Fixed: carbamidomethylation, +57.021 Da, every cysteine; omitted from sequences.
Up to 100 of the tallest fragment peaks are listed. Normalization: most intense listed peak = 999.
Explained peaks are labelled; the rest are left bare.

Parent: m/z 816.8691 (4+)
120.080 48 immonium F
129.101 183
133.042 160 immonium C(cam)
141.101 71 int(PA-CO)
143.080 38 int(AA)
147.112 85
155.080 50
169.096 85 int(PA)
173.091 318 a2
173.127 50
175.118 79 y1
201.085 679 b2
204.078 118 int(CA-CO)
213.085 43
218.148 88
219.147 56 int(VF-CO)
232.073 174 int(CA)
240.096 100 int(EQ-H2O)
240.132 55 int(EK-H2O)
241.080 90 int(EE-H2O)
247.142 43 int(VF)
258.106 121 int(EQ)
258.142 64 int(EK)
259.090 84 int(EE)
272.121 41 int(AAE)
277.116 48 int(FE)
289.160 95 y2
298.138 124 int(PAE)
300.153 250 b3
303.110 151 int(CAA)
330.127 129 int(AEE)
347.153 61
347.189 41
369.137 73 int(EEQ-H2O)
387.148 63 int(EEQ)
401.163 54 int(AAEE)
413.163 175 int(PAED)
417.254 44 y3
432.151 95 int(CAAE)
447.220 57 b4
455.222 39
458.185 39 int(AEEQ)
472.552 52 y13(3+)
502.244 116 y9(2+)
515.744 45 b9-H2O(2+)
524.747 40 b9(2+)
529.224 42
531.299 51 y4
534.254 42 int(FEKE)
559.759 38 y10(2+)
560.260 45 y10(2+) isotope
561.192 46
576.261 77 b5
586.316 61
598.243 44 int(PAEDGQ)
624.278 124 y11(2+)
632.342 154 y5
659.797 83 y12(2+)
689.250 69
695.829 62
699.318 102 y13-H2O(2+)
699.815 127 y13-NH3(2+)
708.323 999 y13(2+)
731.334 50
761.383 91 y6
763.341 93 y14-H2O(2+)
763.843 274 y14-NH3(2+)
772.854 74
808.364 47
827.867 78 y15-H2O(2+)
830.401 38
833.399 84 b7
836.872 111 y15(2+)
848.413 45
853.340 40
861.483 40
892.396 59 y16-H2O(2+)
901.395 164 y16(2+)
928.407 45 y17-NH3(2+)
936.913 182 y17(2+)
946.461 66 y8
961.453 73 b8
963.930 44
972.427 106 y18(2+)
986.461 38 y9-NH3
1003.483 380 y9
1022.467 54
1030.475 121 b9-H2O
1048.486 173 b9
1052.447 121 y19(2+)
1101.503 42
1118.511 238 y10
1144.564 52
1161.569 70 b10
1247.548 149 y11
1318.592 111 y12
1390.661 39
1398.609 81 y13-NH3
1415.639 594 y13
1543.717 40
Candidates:
#1 AEVFEKEQSICAAEEQPAEDGQGETNKNR, probability 0.99
Modifications: only the fixed ones
Explained intensity: 86%
Taxon: Homo sapiens
Neutral mass: 3263.447 Da

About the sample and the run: Organism(s): Homo sapiens. The sample: clinical group: histologically normal; time: fetal; material: liver; extract: basic reversed-phase peptide fractionation; method: basic reversed-phase fractionation, LTQ Orbitrap Elite; fraction: 03. The data were collected using HCD fragmentation.